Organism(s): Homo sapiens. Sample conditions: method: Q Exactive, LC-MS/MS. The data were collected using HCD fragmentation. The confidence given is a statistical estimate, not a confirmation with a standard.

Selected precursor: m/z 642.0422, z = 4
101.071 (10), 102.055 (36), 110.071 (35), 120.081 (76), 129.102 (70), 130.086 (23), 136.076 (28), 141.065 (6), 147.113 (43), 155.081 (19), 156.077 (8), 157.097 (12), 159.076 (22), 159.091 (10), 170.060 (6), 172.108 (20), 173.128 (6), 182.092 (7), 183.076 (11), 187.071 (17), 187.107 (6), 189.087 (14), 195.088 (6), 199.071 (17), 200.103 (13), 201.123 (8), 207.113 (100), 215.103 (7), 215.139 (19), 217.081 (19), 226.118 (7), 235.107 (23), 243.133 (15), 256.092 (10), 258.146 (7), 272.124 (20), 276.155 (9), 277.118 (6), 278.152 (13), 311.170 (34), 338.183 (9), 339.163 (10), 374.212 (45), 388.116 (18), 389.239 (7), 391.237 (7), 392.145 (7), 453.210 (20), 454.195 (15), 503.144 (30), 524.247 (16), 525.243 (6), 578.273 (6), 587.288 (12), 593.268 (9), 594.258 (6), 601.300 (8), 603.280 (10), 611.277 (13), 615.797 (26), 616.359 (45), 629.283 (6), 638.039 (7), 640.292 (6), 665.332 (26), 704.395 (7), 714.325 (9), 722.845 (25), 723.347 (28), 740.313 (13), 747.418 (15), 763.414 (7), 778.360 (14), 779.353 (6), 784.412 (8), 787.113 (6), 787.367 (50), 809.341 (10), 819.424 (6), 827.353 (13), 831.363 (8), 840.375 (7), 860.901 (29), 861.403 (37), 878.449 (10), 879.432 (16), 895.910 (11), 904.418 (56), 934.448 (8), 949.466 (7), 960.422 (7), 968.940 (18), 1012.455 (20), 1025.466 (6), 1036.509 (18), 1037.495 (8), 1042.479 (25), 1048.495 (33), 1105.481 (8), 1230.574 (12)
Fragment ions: y1 +K = 147.113, y3 +ML = 391.237, y6 +ARE = 747.418, y6(2+) = 374.212, y9 +SSD = 1036.509, y10(2+) +H = 587.288, y11(2+) +G = 615.797, y12(2+) +V = 665.332, y13(2+) +D = 722.845, y14(2+) +E = 787.367, y14(3+) = 525.243, y15(2+) +F = 860.901, y16(2+) +S = 904.418, y16(3+) = 603.280, y17(2+) +E = 968.940, y18(2+) +S = 1012.455, y20(2+) +DA = 1105.481, b2 +QA = 200.103, b7 = 629.283, y1-H2O = 129.102, y1-NH3 = 130.086, y13-NH3(2+) = 714.325, y14-H2O(2+) = 778.360, y16-NH3(2+) = 895.910, y17-NH3(2+) = 960.422, b2-H2O = 182.092, b2-NH3 = 183.076, b4-H2O = 338.183, b4-NH3 = 339.163, b5-H2O = 453.210, b5-NH3 = 454.195, b6-H2O = 524.247, b7-H2O = 611.277, b8-H2O = 740.313, b9-H2O = 827.353, a1 = 101.071, a2 = 172.108, int(AS-H2O) = 141.065, int(GV) = 157.097, int(AS) = 159.076, int(DA) = 187.071, int(VD-CO) = 187.107, int(SE-CO) = 189.087, int(GH) = 195.088, int(SE-H2O) = 199.071, int(VD) = 215.103, int(SE) = 217.081, int(GVD) = 272.124, int(FE) = 277.118, int(FED) = 392.145, imm. E = 102.055, imm. H = 110.071, imm. F = 120.081, y13(2+) iso1 = 723.347, y15(2+) iso1 = 861.403
First choice: QAGVDASESFEDVGHSSDAREMLK
Reliability: 99%
PTMs: none; Calculated mass: 2564.1449 Da; Error: -2.0 ppm; Taxon: Homo sapiens; Neutral mass: 2564.140 Da; Stretches of unproven order: Q1-A2, G3-V4, D5-A6, S16-D18, A19-E21, M22-L23
Probable second peptide in the scan: SFNDDAMLIEK (2+, m/z 641.80): b2 = 235.107, y2 = 276.155, y3 = 389.239, y6 = 704.395, y7 = 819.424, y8 = 934.448, y9 = 1048.495